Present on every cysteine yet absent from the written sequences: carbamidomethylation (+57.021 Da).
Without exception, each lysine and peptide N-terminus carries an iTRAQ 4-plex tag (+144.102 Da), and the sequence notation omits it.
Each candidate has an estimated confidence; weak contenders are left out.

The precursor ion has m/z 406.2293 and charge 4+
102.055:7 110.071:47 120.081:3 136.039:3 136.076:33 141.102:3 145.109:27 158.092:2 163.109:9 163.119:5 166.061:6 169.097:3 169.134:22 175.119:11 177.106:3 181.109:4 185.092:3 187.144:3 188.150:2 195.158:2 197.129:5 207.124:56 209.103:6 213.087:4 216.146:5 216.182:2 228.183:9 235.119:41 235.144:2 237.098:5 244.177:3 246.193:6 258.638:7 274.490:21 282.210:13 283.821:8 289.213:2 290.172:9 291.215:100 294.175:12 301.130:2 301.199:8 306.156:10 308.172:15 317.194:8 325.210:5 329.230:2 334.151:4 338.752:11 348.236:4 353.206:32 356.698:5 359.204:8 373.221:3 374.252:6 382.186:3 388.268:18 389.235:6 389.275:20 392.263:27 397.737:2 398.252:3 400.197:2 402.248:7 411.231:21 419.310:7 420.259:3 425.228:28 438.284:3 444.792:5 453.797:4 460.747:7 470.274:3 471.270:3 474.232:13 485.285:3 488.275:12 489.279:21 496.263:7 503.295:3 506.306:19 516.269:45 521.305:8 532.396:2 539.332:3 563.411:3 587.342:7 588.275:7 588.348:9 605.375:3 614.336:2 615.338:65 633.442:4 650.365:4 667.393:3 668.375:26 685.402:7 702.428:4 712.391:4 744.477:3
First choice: AHYVPHAPVNTK [confident, 99%]
Elemental formula: C69[13C]6H116N20[15N]2O18; Monoisotopic mass: 1620.8980 Da; Precursor mass error: -6.1 ppm; Bonds covered: 11 of 11; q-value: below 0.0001; Source protein: Predicted gene 15229 (Gm15229, A0ABJ3HNY8); Location: 379-390; Species: Mus musculus; Stretches of unproven order: none
Peak assignments: 110.071: Imm-H, 136.076: Imm-Y, 141.102: internal AP-CO, 145.109: whole tag, 169.097: internal AP, 169.134: internal VP-CO, 177.106: b2++, 181.109: internal HA-CO, 188.150: a1, 197.129: internal VP, 207.124: internal PH-CO, 209.103: internal HA, 216.146: b1, 235.119: internal PH, 258.638: b3++, 283.821: b6+++, 291.215: y1, 301.130: internal HY, 306.156: internal PHA, 308.172: b4++, 325.210: a2, 353.206: b2, 356.698: b5++, 374.252: y2-H2O, 392.263: y2, 400.197: internal HYV, 425.228: b6++, 460.747: b7++, 488.275: a3, 489.279: y3-NH3, 506.306: y3, 516.269: b3, 587.342: a4, 588.348: y4-NH3, 605.375: y4, 615.338: b4, 685.402: y5-NH3, 702.428: y5, 712.391: b5

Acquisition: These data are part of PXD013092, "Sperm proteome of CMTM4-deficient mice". Sampled organism(s): Mus musculus. Proteins were subjected to digestion with trypsin. Data acquired on Q Exactive.